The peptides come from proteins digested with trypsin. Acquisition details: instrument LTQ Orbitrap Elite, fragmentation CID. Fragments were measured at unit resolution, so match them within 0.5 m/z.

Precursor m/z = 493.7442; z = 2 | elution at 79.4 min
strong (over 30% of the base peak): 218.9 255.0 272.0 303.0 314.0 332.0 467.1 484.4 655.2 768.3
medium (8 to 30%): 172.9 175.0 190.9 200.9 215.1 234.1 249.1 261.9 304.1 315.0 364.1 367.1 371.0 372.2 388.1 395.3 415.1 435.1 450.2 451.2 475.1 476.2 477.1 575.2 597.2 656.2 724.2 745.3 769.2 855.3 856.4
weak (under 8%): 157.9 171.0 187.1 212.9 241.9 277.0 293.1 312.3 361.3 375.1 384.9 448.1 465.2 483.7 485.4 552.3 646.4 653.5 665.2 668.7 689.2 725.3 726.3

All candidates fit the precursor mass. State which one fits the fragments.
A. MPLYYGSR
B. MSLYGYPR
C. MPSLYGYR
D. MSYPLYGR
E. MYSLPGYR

Candidate B, MSLYGYPR. A count of matched b and y ions gives 6 for A, 10 for B, 3 for C, 8 for D and 4 for E.

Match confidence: confident, 99%
Matched peaks:
175.0 y1
272.0 y2
435.1 y3
655.2 y5
768.3 y6
855.3 y7
218.9 b2
332.0 b3
157.9 y1-17
255.0 y2-17
475.1 y4-17
200.9 b2-18
314.0 b3-18
190.9 a2
484.4 parent-18^2
656.2 y5 13C
769.2 y6 13C
856.4 y7 13C